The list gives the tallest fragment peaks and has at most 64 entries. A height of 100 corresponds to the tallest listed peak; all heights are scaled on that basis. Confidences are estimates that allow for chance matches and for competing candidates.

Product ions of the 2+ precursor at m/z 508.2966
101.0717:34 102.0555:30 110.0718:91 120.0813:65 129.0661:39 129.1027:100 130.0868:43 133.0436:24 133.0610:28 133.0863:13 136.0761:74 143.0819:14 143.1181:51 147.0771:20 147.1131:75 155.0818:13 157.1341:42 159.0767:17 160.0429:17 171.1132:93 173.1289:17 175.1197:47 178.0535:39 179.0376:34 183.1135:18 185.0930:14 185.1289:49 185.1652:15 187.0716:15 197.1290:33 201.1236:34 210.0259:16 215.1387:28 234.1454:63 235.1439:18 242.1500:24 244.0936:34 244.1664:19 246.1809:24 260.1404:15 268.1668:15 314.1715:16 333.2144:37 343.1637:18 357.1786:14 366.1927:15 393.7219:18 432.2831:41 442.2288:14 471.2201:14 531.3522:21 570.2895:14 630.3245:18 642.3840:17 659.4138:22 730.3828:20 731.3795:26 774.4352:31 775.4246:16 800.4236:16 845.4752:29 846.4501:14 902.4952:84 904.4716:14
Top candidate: LGADQVVVSK - 0.99
Theoretical neutral mass: 1014.5710 Da | Precursor mass error: +7.6 ppm | Explained intensity: 43% | Bonds covered: 9 of 9 | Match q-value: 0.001 | Measured neutral mass: 1014.579 Da | Order not fixed by the main ion series: none
Peak labels: 129.10 y1-18, 171.11 b2, 902.50 y9, 147.11 y1, 234.15 y2, 143.12 a2, 130.09 y1-17, 432.28 y4, 333.21 y3, 244.09 int(GAD), 101.07 Imm-Q, 774.44 y7, 845.48 y8, 242.15 b3, 659.41 y6, 531.35 y5, 343.16 int(DQV), 642.38 y6-17, 442.23 int(DQVV), 357.18 b4

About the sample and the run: The proteins had been digested by trypsin. Acquired on Q Exactive with HCD.